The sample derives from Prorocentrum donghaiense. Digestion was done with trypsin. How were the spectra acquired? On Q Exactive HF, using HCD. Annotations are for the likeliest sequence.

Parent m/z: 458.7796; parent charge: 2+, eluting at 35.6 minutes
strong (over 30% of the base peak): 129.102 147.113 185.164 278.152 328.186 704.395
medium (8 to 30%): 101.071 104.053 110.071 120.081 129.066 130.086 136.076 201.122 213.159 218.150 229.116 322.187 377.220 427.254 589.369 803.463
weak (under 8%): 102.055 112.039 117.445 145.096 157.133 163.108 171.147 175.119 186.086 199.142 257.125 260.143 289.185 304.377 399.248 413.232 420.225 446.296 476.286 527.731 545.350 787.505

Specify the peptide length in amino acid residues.
Residues: 8.

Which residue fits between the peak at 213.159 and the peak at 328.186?
The gap amounts to 115.027; the matching residue is aspartate (D) at residue mass 115.027.

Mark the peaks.
- imm M, 104.053
- y1-H2O, 129.102
- y1-NH3, 130.086
- y1, 147.113
- int(VV-CO), 171.147
- a2, 185.164
- int(VV), 199.142
- int(DI-CO), 201.122
- b2, 213.159
- int(DI), 229.116
- y2-H2O, 260.143
- y2, 278.152
- b3, 328.186
- y3, 377.220
- int(VDIV), 427.254
- y4, 476.286
- y5, 589.369
- y6, 704.395
- y7, 803.463

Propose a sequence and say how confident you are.
IVDIVVMK (secure)

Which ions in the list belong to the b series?
b2 and b3.

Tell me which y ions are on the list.
y1, y2, y3, y4, y5, y6 and y7.